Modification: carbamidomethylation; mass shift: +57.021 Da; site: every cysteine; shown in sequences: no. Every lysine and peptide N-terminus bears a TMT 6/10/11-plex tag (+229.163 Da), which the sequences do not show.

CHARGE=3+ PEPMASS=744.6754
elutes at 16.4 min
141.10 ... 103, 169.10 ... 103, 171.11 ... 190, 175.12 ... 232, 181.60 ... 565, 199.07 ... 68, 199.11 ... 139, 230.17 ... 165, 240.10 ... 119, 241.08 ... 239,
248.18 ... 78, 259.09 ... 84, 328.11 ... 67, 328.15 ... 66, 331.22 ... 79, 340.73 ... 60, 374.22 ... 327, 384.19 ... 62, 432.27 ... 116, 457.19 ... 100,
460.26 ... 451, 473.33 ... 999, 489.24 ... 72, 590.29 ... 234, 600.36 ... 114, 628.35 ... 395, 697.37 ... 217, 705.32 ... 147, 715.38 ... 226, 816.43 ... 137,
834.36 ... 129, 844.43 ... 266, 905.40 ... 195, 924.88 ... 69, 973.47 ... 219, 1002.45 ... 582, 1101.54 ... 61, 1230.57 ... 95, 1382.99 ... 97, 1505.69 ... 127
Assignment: TEPASEEQEPAEDTDQAR
Confidence: secure
PTMs: only the fixed ones | Error: +0.7 ppm | Intensity explained: 63% | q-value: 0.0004 | Taxon: Rattus norvegicus | Neutral mass: 2231.004 Da | Order not fixed by the main ion series: P3-A4, Q8-E9, Q16-A17
What each peak is:
1002.45: y9
460.26: b2
628.35: b4
374.22: y3
844.43: b6
241.08: internal EE-18
590.29: y5
175.12: y1
715.38: b5
973.47: b7
697.37: b5-18
905.40: y8
230.17: whole tag
705.32: y6
816.43: a6
834.36: y7
432.27: a2
600.36: a4
141.10: internal PA-28
169.10: internal PA
1230.57: b9
259.09: internal EE
331.22: b1
489.24: y4

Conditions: Organism(s): Rattus norvegicus. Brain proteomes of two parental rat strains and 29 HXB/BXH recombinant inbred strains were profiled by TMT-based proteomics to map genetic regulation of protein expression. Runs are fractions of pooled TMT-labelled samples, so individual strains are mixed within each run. Digestion protease: trypsin. Mass spectrometer Orbitrap Fusion, fragmentation HCD.